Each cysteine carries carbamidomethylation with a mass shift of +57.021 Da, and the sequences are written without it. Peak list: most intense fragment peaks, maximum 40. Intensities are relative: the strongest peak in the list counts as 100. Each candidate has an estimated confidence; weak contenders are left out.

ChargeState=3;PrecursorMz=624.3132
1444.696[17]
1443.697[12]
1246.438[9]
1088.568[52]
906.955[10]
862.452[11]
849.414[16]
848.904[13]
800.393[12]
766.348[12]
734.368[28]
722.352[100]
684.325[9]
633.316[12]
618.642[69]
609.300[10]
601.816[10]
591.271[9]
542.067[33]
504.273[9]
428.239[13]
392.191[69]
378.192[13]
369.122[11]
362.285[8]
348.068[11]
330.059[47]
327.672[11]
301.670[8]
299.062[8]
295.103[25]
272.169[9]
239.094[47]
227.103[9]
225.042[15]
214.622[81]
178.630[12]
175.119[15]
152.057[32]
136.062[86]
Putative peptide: RRDPEEPEKTELSER [99%]
Elemental formula: C76H127N25O30; Monoisotopic mass: 1869.9181 Da; Error: -0.2 ppm; Bond coverage: 8 of 14; From protein: Peptidylprolyl isomerase domain and WD repeat-containing protein 1 (PPWD1, Q96BP3); Location: 16-30; Observed mass: 1869.918 Da; Order not shown by the fragments: R1-D3, P4-E5, P7-E8, L12-E14
Ions assigned:
175.119: y1
214.622: b3++
227.103: int PE
327.672: b5++
392.191: b6++
428.239: b3
504.273: y4
609.300: y10++
618.642: prec-NH3+++
633.316: y5
684.325: b11++
722.352: y12++
734.368: y6
766.348: b6-NH3
848.904: b14++
849.414: y14-NH3++
862.452: y7
1088.568: y9
1443.697: y12
1444.696: y12 M+1

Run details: This sample is of Homo sapiens origin. The method of fragmentation was HCD.